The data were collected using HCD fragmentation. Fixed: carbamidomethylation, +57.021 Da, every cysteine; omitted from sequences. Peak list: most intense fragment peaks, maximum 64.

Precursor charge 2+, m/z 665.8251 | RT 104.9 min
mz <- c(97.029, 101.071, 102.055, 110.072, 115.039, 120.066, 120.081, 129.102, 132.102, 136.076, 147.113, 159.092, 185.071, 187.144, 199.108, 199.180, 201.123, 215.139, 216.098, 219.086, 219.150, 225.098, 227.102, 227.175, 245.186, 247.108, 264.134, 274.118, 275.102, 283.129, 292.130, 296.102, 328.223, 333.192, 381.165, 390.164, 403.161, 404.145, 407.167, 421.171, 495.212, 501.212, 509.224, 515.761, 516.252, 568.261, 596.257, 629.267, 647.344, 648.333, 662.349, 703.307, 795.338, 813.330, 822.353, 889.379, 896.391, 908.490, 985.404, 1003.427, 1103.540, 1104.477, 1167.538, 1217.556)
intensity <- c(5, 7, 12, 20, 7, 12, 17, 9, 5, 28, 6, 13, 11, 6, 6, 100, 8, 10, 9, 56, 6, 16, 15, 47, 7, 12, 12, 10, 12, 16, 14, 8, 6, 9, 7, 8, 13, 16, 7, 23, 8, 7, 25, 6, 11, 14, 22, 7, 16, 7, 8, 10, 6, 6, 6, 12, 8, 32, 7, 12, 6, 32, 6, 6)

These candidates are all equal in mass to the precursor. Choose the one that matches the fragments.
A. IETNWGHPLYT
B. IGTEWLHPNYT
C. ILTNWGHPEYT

Answer: C (ILTNWGHPEYT).

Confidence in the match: high
Ions assigned: 102.055 (y1-H2O), 110.072 (immonium H), 120.066 (y1), 136.076 (immonium Y), 159.092 (immonium W), 187.144 (internal-LT-CO), 199.108 (internal-PE-CO), 199.180 (a2), 215.139 (internal-LT), 216.098 (internal-TN), 227.102 (internal-PE), 227.175 (b2), 283.129 (y2), 328.223 (b3), 381.165 (internal-WGH), 390.164 (internal-PEY), 495.212 (internal-NWGH), 509.224 (y4), 515.761 (b9-H2O²⁺), 516.252 (b9-NH3²⁺), 703.307 (y6), 889.379 (y7), 985.404 (y8-H2O), 1003.427 (y8), 1104.477 (y9), 1217.556 (y10)